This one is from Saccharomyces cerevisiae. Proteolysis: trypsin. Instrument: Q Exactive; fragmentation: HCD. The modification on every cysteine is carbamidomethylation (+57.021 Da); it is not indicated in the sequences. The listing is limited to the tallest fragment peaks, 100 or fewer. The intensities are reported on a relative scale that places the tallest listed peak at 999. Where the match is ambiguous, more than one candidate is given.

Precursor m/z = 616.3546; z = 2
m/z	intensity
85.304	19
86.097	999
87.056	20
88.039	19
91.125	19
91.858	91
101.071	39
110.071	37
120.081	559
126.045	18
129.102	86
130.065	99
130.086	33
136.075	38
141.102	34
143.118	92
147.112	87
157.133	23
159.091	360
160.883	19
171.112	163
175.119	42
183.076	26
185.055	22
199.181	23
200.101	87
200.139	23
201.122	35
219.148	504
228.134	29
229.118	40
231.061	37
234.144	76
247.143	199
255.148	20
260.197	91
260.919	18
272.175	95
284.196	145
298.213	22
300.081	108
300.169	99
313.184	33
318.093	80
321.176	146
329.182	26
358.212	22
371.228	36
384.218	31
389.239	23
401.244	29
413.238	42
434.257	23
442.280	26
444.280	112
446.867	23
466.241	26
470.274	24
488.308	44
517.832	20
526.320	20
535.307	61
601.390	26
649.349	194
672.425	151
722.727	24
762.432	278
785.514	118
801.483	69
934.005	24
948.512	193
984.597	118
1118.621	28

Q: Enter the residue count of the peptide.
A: It contains 11 residues.

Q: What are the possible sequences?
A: LGLWLNTLSSK [99%]

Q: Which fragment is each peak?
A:
86.10 → Imm-L/I
87.06 → Imm-N
129.10 → y1-H2O+
130.09 → y1-NH3+
143.12 → a2+
147.11 → y1+
159.09 → Imm-W
171.11 → b2+
200.14 → LN-CO internal
201.12 → LS internal
228.13 → LN internal
234.14 → y2+
272.18 → LW-CO internal
284.20 → b3+
300.17 → LW internal
321.18 → y3+
329.18 → LNT internal
434.26 → y4+
442.28 → a4+
466.24 → y8-NH3++
470.27 → b4+
535.31 → y5+
649.35 → y6+
762.43 → y7+
948.51 → y8+
1118.62 → y10+
Likely co-fragmented peptide: FVAQIAIVELK, 2+, precursor 615.88. Ions: b2+ 247.14, y2+ 260.20, y3+ 389.24, y4+ 488.31, y5+ 601.39, y6+ 672.43, y7+ 785.51